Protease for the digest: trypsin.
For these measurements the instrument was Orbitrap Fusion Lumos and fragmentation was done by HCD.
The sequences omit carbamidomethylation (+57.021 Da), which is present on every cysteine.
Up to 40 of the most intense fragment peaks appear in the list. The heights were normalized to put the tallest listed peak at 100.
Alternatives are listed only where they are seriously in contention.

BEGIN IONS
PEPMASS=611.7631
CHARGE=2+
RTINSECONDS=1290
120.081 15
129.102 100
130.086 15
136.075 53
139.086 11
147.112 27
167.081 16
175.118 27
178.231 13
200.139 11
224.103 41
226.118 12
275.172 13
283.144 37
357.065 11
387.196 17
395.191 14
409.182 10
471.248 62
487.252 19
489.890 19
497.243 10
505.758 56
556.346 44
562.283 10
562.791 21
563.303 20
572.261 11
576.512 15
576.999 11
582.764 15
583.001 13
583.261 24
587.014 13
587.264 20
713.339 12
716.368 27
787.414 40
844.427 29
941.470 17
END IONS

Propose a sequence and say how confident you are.
GGS[+79.9663]PGACPALGAK
Match probability: 0.90
Close rivals: none

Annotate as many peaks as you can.
129.10 = y1-H2O | 130.09 = y1-NH3 | 147.11 = y1 | 200.14 = y2-H2O | 226.12 = int. PGA | 275.17 = y3 | 409.18 = b6-H3PO4 | 471.25 = y10²⁺ | 505.76 = y11-H3PO4²⁺ | 556.35 = y6 | 562.79 = prec-H3PO4²⁺ | 583.26 = y12²⁺ | 716.37 = y7 | 787.41 = y8 | 844.43 = y9 | 941.47 = y10

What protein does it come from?
Reticulon-3 (Rtn3, Q9ES97), residues 29 to 41.